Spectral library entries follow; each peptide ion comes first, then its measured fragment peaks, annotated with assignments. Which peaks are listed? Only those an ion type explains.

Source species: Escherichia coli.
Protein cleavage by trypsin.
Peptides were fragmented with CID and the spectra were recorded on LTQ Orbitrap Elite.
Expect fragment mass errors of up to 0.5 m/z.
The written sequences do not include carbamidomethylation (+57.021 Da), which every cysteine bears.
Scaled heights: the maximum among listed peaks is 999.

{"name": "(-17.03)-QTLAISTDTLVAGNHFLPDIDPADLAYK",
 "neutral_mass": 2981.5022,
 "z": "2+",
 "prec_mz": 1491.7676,
 "Mz": [494.3, 510.3, 609.4, 777.3, 778.3, 892.3, 896.3, 1005.3, 1010.4, 1217.5, 1330.6, 1331.7, 1477.6, 1478.5, 1505.6, 1765.8, 1766.8, 1785.7, 1960.7, 1978.0],
 "intensity": [90, 132, 86, 999, 279, 259, 59, 137, 90, 376, 179, 91, 139, 120, 66, 477, 331, 96, 61, 59],
 "label": ["y4", "b5", "y5", "y7", "y7 iso1", "y8", "b9-18", "y9", "b10-17", "y11", "y12", "y12 iso1", "y13", "y13 iso1", "b15", "b17", "b17 iso1", "y16", "b19-17", "b19"]}
Confidence: confident, 99%

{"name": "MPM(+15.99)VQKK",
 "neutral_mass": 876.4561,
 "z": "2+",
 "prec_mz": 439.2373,
 "Mz": [146.9, 201.0, 229.1, 257.0, 325.1, 373.7, 375.9, 403.1, 430.1, 475.1, 603.1, 649.2, 731.3, 732.4, 746.3, 747.4],
 "intensity": [612, 122, 118, 134, 228, 999, 236, 225, 907, 118, 185, 257, 663, 243, 449, 152],
 "label": ["y1", "a2", "b2", "y2-18", "y5^2", "y6^2", "b3", "y3", "prec-18^2", "b4", "b5", "y5", "b6", "b6 iso1", "y6", "y6 iso1"]}
Confidence: confident, 99%

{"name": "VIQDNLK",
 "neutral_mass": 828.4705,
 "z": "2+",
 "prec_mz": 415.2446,
 "Mz": [128.9, 147.1, 185.0, 213.0, 341.1, 489.2, 600.2, 601.2, 617.2, 618.2, 730.3],
 "intensity": [44, 31, 807, 573, 105, 171, 38, 14, 999, 185, 26],
 "label": ["y1-18", "y1", "a2", "b2", "b3", "y4", "y5-17", "y5-17 iso1", "y5", "y5 iso1", "y6"]}
Confidence: probable, 95%